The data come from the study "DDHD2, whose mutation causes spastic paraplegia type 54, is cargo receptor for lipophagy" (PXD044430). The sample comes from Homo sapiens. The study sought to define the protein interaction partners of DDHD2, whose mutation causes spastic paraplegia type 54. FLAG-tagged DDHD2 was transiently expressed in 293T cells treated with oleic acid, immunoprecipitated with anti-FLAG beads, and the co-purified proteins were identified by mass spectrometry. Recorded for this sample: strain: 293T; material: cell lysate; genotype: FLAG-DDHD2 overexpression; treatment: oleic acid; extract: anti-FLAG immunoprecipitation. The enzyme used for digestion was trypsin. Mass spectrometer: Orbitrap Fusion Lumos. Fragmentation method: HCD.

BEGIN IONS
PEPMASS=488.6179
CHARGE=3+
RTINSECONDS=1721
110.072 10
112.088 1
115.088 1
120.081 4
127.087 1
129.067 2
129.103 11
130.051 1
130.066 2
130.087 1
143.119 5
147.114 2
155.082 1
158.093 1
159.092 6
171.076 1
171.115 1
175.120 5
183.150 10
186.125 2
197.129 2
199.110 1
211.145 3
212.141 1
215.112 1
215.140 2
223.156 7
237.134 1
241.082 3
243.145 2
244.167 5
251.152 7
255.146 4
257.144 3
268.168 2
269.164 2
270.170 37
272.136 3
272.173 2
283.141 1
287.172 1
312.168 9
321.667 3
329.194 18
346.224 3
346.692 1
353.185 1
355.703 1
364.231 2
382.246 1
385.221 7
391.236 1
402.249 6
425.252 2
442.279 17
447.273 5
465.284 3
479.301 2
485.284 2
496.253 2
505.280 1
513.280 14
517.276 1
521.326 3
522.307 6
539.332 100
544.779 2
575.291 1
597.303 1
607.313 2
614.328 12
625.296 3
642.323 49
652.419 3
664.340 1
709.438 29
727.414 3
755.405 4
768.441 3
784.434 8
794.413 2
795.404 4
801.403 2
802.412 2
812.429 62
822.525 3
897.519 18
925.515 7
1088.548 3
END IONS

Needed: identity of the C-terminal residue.
R = arginine.

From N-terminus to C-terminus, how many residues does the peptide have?
13 residues in total.

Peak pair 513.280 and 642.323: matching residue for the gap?
Observed difference: 129.043. Matching residue: glutamate (E). Residue mass: 129.043.

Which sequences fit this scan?
RDLQEIGIPLGPR
Confidence in the match: 0.99
Alternative assignments: none

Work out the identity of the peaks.
112.088 -> imm(R-NH3), 127.087 -> internal GP-CO, 143.119 -> internal IG-CO, 155.082 -> internal GP, 158.093 -> y1-NH3, 171.115 -> internal IG, 175.120 -> y1, 183.150 -> internal IP-CO, 211.145 -> internal IP, 255.146 -> y2-NH3, 257.144 -> b4++, 268.168 -> internal GIP, 270.170 -> y5++, 272.136 -> b2, 272.173 -> y2, 312.168 -> y3-NH3, 321.667 -> b5++, 329.194 -> y3, 385.221 -> b3, 425.252 -> y4-NH3, 442.279 -> y4, 485.284 -> a4, 496.253 -> b4-NH3, 513.280 -> b4, 522.307 -> y5-NH3, 539.332 -> y5, 614.328 -> a5, 625.296 -> b5-NH3, 642.323 -> b5, 652.419 -> y6, 709.438 -> y7, 727.414 -> a6, 755.405 -> b6, 784.434 -> a7, 794.413 -> b7-H2O, 795.404 -> b7-NH3, 812.429 -> b7, 822.525 -> y8, 897.519 -> a8, 925.515 -> b8